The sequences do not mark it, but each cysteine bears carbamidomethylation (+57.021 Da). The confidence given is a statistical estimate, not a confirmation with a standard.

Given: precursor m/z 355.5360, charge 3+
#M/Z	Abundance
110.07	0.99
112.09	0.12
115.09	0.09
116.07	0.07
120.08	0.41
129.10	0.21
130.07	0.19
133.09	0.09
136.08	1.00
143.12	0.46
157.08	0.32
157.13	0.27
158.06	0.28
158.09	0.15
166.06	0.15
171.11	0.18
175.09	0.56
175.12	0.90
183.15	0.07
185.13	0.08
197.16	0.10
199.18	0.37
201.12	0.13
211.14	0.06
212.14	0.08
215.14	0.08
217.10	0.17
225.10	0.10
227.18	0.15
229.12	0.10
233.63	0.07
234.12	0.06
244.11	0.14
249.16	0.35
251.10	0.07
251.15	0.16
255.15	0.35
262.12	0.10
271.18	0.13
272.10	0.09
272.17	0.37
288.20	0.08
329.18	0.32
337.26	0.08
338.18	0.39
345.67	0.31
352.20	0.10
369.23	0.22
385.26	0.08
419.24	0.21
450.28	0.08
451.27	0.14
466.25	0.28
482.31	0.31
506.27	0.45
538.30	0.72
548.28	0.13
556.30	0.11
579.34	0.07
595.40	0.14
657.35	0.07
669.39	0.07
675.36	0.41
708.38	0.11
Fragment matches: y1 175.12, y2 288.20, y3 451.27, y4 538.30, y5 675.36, y5^2 338.18, y1-NH3 158.09, y2-NH3 271.18, y5-H2O 657.35, y5-H2O^2 329.18, b4-H2O^2 255.15, a2 249.16, int. HS 225.10, int. SY 251.10, int. IH 251.15, Imm-H 110.07, Imm-R-NH3 112.09, Imm-Y 136.08
Assignment: LYIHSYIR (99%)
PTMs: none | Calculated monoisotopic mass: 1063.5815 Da | Error: +4.4 ppm | Matched intensity: 44% | Source protein: Thiaminase-2/PQQC domain-containing protein (NCU06290, Q7SAE0) | Organism: Neurospora crassa | Precursor neutral mass: 1063.586 Da

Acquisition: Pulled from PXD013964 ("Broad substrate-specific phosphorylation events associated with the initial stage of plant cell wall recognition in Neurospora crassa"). Material from Neurospora crassa was analysed. Conditions of this sample: strain: FGSC 2489; genotype: wild type; medium: Vogel's salts, pre-grown on 2% sucrose; treatment: D-galacturonic acid + L-rhamnose; dose: 1 mM each; time: 2 minute. The digesting enzyme was trypsin. Note that the instrument was Q Exactive.